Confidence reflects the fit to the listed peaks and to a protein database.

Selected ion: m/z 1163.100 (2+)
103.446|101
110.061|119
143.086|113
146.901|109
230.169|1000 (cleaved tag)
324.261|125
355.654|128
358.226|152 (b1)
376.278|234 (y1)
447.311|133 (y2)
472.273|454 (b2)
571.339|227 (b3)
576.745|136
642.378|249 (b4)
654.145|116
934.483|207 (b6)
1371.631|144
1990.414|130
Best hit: (tmt)-QNVAYEYLC(cam)HLEEAK(tmt), secure
Molecular formula: C98[13C]8H163N23[15N]2O31S; Calculated monoisotopic mass: 2324.1877 Da; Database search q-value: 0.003; Protein match: Ras GTPase-activating-like protein IQGAP1 (IQGAP1, P46940); Location: 37-51; Order not shown by the fragments: Y5-E6, Y7-E13

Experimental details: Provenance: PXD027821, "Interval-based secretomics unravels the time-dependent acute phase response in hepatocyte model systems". The sample derives from Homo sapiens. Sample conditions: material: secretome (cell culture supernatant). For digestion, trypsin was used. The mass spectrometer was Q Exactive.